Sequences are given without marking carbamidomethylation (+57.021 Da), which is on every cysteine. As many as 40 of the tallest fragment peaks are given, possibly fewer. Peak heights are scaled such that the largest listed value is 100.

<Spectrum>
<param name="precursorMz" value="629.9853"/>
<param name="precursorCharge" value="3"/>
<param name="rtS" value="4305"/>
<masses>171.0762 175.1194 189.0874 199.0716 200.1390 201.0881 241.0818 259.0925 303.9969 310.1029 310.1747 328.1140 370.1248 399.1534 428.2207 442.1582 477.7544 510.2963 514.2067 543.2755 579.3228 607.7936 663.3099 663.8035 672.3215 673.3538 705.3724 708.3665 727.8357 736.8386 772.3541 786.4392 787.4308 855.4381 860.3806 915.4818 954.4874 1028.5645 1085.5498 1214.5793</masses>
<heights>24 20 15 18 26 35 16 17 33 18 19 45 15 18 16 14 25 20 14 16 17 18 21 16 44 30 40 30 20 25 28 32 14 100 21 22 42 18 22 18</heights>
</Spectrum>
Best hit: AKPTDAEM[Oxidation]LEIYSLYK
Conf.: 90%
Elemental formula: C85H134N18O28S; Explained intensity: 19%; Bonds covered: 7 of 15; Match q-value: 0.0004; Neutral mass: 1886.934 Da; Residues the ladder does not order: A1-K2, P3-M8, S13-L14, Y15-K16
Fragment matches: b(2) at 200.1390 | y(2) at 310.1747 | y(4) at 510.2963 | y(5) at 673.3538 | y(6) at 786.4392 | b(8) at 860.3806 | y(7) at 915.4818 | y(8) at 1028.5645
Apparently also in the isolation window: ESEAEEEMVFEEFKR, charge 3, m/z 630.28; its peaks: y(1) at 175.1194 | y(4) at 579.3228 | y(5) at 708.3665 | y(6) at 855.4381 | y(8) at 1085.5498 | y(9) at 1214.5793

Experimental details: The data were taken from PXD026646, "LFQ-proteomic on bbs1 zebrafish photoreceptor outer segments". Derived from Danio rerio. Sample conditions: material: photoreceptor outer segments (retina); genotype: bbs1 knockout; time: adult, 5 months; extract: sucrose gradient enriched outer segments. Digestion protease: trypsin. Fragmentation by HCD; spectra measured on Q Exactive HF.